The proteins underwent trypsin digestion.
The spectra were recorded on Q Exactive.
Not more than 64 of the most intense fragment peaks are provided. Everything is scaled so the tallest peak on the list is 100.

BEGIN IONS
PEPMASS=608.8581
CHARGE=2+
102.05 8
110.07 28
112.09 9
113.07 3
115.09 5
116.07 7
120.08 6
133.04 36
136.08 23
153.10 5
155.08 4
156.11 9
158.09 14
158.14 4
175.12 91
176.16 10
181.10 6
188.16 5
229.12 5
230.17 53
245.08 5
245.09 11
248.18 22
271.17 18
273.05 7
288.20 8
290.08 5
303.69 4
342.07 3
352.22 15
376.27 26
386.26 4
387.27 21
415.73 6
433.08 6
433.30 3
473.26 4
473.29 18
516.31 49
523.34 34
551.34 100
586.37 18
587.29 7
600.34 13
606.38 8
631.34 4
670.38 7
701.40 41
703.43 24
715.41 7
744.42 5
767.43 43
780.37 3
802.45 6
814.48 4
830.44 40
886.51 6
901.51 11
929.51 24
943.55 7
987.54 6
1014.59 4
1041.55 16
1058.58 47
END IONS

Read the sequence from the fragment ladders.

The precursor at m/z 608.8581 with charge 2+ has a neutral mass of 1215.702 Da.

Reading the y ions from the C-terminus, with water plus a proton (19.018) as the start:
y1 175.12: +156.10 = R
y2 288.20: +113.08 = L/I
y3 387.27: +99.07 = V
y4 516.31: +129.04 = E
y5 631.34: +115.03 = D
y6 744.42: +113.08 = L/I
Beyond the last y ion, up to the whole peptide (MH+): 472.29 = tentatively D + K(+229.16), order unknown

b ions read from the N-terminal end; the starting point is a proton (1.007):
b2 473.29: +472.28 = tentatively D + K(+229.16), order unknown
b3 586.37: +113.08 = L/I
b4 701.40: +115.03 = D
b5 830.44: +129.04 = E
b6 929.51: +99.07 = V
From the last b ion to the whole peptide (MH+ - H2O): 269.19 = tentatively L/I + R, order unknown

That gives (472.28 Da)LDEVLR; these steps do not settle the rest. Leu and Ile weigh the same, so both are written L.

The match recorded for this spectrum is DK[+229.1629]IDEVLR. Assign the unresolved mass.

472.28: DK[+229.1629], 472.285 by calculation
The peptide's calculated mass is 1215.703 Da.

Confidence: 0.99
Ions assigned:
y7++: 551.34
y1: 175.12
cleaved tag: 230.17
y4: 516.31
b4: 701.40
b5: 830.44
b6: 929.51
y3: 387.27
b3: 586.37
y2-NH3: 271.17
b2: 473.29
y1-NH3: 158.09
p-NH3++: 600.34
a6: 901.51
Imm-R-NH3: 112.09
Imm-E: 102.05
y2: 288.20
K[+229.1629]IDE internal: 715.41
a5: 802.45
b5++: 415.73
y6: 744.42
ID internal: 229.12
DE internal: 245.08
y5: 631.34